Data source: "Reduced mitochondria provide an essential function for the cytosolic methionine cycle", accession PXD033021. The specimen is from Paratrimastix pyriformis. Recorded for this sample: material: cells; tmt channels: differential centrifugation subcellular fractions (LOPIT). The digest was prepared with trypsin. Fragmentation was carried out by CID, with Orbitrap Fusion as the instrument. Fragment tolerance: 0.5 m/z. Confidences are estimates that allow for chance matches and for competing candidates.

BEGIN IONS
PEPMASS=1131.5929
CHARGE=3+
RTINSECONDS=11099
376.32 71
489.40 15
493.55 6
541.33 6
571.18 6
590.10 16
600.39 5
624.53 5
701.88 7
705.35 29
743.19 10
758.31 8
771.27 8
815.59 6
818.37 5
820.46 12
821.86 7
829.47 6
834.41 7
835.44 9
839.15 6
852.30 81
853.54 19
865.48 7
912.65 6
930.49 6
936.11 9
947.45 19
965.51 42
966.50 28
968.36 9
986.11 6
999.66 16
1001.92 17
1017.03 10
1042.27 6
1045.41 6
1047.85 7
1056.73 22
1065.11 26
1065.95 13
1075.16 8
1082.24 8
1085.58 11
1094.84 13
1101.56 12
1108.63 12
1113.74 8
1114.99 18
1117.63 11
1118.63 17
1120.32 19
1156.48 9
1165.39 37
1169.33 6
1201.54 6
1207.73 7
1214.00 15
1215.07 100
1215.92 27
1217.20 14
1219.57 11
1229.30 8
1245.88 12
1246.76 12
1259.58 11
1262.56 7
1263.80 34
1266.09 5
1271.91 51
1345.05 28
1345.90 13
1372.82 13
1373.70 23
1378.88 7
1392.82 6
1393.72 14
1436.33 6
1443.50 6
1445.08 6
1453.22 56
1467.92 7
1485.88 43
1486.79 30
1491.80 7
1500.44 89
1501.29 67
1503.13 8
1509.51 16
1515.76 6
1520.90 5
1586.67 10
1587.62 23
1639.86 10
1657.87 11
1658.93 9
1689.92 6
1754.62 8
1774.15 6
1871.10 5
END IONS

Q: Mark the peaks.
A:
| m/z | ion |
|---|---|
| 376.32 | y1 |
| 489.40 | y2 |
| 705.35 | y4 |
| 852.30 | y5 |
| 965.51 | y6 |
| 1263.80 | y10 |
| 1392.82 | y11 |
| 1259.58 | b9 |
| 1372.82 | b10 |
| 1485.88 | b11 |
| 1586.67 | b12 |
| 1657.87 | b13 |
| 1165.39 | b20^2 |
| 1215.07 | b21^2 |
| 1345.05 | b23^2 |
| 1509.51 | b26^2 |
| 835.44 | y5-NH3 |
| 1117.63 | y8-H2O |
| 1118.63 | y8-NH3 |
| 1246.76 | y10-NH3 |
| 1639.86 | b13-H2O |
| 820.46 | b13-H2O^2 |
| 1056.73 | b17-H2O^2 |
| 1500.44 | b26-H2O^2 |
| 966.50 | y6 13C |
| 1486.79 | b11 13C |
| 1658.93 | b13 13C |

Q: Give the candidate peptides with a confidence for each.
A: {"(tmt)-VIEEEGEEDLLTADDLEGAAVLFDTIK(tmt)": "99%"}

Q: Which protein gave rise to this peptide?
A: Uncharacterized protein (PAPYR_4566, A0ABQ8UJV8), residues 1986 to 2012.

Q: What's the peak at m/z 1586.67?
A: The peak at m/z 1586.67 is b12: the first 12 residues (VIEEEGEEDLLT), charge 1+.

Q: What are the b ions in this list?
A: b9, b10, b11, b12, b13, b20, b21, b23 and b26.

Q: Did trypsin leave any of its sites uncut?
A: Missed sites: 0.